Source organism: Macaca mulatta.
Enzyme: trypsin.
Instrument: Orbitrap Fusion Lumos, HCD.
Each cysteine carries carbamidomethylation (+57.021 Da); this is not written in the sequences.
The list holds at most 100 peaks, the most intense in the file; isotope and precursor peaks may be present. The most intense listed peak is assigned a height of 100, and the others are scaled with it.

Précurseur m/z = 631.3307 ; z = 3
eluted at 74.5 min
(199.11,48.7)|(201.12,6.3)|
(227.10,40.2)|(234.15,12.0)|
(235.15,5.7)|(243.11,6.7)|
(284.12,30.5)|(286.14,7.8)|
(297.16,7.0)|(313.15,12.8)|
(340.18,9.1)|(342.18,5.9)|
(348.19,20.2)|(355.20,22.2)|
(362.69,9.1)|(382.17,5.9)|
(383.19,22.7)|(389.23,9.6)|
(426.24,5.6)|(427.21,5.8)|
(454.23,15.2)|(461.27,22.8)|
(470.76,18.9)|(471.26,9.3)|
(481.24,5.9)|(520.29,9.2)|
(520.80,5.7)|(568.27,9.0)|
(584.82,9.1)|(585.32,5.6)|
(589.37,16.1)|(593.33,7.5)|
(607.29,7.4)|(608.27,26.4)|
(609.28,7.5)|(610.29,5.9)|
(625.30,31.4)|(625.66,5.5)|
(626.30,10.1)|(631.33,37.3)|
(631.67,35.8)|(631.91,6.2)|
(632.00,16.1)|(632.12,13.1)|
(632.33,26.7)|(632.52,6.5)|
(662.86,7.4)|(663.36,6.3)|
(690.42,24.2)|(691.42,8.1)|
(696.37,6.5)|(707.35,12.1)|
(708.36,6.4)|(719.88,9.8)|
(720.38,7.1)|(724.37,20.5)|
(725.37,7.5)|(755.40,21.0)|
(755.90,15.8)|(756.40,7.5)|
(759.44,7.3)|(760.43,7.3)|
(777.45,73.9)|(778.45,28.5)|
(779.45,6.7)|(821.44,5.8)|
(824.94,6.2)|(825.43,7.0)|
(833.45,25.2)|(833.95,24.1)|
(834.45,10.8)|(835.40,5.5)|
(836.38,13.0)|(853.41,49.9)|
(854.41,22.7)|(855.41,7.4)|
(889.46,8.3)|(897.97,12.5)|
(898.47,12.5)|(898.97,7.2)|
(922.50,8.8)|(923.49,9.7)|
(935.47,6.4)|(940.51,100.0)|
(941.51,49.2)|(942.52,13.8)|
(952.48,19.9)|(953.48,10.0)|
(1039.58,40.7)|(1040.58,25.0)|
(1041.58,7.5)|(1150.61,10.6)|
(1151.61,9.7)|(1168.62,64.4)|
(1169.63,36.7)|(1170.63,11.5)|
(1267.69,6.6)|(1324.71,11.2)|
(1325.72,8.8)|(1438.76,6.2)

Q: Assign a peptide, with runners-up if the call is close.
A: PEGVANGVEVYSTKINSK
Chance of being right: 99%

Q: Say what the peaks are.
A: a2 199.11 | b2 227.10 | y2 234.15 | int. ANG 243.11 | b3 284.12 | int. EGV 286.14 | int. GVAN 342.18 | y3 348.19 | a4 355.20 | b4 383.19 | y7 2+ 389.23 | a5 426.24 | b5 454.23 | y4 461.27 | y8 2+ 470.76 | y8 2+ isotope 471.26 | y9 2+ 520.29 | y9 2+ isotope 520.80 | b6 568.27 | y10 2+ 584.82 | y10 2+ isotope 585.32 | y5 589.37 | b7-H2O 607.29 | b7-NH3 608.27 | b7-NH3 isotope 609.28 | b7 625.30 | parent-NH3 3+ 625.66 | b7 isotope 626.30 | parent 3+ 631.33 | parent 3+ isotope 631.67 | parent 3+ 2nd isotope 632.00 | y12 2+ 662.86 | y12 2+ isotope 663.36 | y6 690.42 | y6 isotope 691.42 | a8 696.37 | y13 2+ 719.88 | y13 2+ isotope 720.38 | b8 724.37 | b8 isotope 725.37 | y14 2+ 755.40 | y14 2+ isotope 755.90 | y14 2+ 2nd isotope 756.40 | y7-H2O 759.44 | y7-NH3 760.43 | y7 777.45 | y7 isotope 778.45 | y7 2nd isotope 779.45 | y16-NH3 2+ 824.94 | y16 2+ 833.45 | y16 2+ isotope 833.95 | y16 2+ 2nd isotope 834.45 | b9-H2O 835.40 | b9-NH3 836.38 | b9 853.41 | b9 isotope 854.41 | b9 2nd isotope 855.41 | y17-NH3 2+ 889.46 | y17 2+ 897.97 | y17 2+ isotope 898.47 | y17 2+ 2nd isotope 898.97 | y8-H2O 922.50 | y8-NH3 923.49 | y8 940.51 | y8 isotope 941.51 | y8 2nd isotope 942.52 | b10 952.48 | b10 isotope 953.48 | y9 1039.58 | y9 isotope 1040.58 | y9 2nd isotope 1041.58 | y10-H2O 1150.61 | y10-H2O isotope 1151.61 | y10 1168.62 | y10 isotope 1169.63 | y10 2nd isotope 1170.63 | y11 1267.69 | y12 1324.71 | y12 isotope 1325.72 | y13 1438.76